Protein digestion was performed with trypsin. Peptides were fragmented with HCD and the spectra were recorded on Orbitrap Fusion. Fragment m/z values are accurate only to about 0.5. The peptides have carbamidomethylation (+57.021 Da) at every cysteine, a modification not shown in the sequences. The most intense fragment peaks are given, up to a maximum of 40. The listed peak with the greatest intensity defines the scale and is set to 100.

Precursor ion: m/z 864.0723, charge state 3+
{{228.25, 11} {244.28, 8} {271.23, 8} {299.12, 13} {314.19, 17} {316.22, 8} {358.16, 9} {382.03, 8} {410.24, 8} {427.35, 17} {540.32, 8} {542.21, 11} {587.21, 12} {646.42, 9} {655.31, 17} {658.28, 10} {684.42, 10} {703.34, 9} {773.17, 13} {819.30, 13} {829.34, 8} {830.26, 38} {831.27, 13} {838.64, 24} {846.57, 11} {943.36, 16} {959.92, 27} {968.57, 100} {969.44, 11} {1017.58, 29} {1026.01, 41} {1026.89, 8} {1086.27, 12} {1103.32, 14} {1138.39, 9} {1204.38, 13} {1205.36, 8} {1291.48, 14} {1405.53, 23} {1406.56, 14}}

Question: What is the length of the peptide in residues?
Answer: Residues: 24.

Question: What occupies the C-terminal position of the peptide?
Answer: That is lysine (K).

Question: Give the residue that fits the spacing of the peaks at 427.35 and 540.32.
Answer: The distance between the peaks is 112.97, which fits the residue mass of leucine or isoleucine (L/I), 113.08.

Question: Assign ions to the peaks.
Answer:
b3 228.25
y2 244.28
b4 299.12
y3 358.16
b5-17 410.24
b5 427.35
b6 540.32
y11^2+ 646.42
b7 655.31
y5 658.28
y18^3+ 684.42
y12^2+ 703.34
y6 773.17
y15-18^2+ 829.34
y7 830.26
y7 iso1 831.27
y15^2+ 838.64
y8 943.36
y17^2+ 968.57
y18^2+ 1026.01
b11 or y9-17 1086.27
y9 1103.32
y10 1204.38
y10 iso1 1205.36
y11 1291.48
y12 1405.53
y12 iso1 1406.56

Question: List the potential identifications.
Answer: IGGAQIDPYGNVNSTCIGDYHNPK
How sure: 0.99

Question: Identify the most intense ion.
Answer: m/z 968.57 corresponds to y17^2+, i.e. the last 17 residues (PYGNVNSTCIGDYHNPK), charge 2+.